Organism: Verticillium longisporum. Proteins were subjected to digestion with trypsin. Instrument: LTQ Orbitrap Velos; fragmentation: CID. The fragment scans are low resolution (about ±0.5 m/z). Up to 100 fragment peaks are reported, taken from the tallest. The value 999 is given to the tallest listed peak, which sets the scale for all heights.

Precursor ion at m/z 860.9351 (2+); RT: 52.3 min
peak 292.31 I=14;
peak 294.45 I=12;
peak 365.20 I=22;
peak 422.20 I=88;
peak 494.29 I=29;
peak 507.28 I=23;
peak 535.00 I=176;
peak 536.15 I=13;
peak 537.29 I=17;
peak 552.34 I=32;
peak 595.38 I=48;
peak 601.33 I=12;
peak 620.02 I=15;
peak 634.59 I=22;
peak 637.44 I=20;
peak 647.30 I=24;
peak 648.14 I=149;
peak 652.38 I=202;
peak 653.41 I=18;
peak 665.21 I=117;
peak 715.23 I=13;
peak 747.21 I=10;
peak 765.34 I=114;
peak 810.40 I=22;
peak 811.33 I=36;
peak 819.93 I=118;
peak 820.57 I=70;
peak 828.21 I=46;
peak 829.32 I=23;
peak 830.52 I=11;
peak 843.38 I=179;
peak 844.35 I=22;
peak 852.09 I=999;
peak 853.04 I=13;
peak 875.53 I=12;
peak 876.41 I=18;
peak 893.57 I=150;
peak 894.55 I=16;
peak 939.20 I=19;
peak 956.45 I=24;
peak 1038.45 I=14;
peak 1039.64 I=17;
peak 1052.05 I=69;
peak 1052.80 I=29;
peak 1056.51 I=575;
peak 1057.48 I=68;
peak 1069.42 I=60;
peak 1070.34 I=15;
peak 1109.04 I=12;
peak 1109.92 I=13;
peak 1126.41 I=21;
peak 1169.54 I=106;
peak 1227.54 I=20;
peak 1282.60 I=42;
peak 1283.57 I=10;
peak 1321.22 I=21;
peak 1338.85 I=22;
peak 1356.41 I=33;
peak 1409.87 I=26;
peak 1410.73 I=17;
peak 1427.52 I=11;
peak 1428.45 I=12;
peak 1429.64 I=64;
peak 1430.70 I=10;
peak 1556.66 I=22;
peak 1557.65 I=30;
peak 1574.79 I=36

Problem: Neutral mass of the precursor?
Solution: Neutral mass: 1719.856 Da; formula: (m/z − 1.00728) × 2.

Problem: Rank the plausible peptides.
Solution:
* QYM[Oxidation]LIYQLGTEAFK | 0.99

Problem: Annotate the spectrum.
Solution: 365.20 -> y3 | 494.29 -> y4 | 595.38 -> y5 | 652.38 -> y6 | 765.34 -> y7 | 893.57 -> y8 | 1056.51 -> y9 | 1169.54 -> y10 | 1282.60 -> y11 | 1429.64 -> y12 | 552.34 -> b4 | 665.21 -> b5 | 828.21 -> b6 | 956.45 -> b7 | 1069.42 -> b8 | 1126.41 -> b9 | 1227.54 -> b10 | 1356.41 -> b11 | 422.20 -> b3-NH3 | 535.00 -> b4-NH3 | 647.30 -> b5-H2O | 648.14 -> b5-NH3 | 810.40 -> b6-H2O | 811.33 -> b6-NH3 | 1556.66 -> b13-H2O | 1557.65 -> b13-NH3 | 637.44 -> a5 | 852.09 -> precursor-H2O^2 | 536.15 -> b4-NH3 13C | 653.41 -> y6 13C | 829.32 -> b6 13C | 894.55 -> y8 13C | 1057.48 -> y9 13C | 1070.34 -> b8 13C | 1283.57 -> y11 13C | 1430.70 -> y12 13C

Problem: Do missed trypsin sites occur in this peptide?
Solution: Count: 0.

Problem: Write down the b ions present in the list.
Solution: b4, b5, b6, b7, b8, b9, b10 and b11.

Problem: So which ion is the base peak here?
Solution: Assignment for m/z 852.09: precursor-H2O^2, i.e. the whole peptide after loss of water.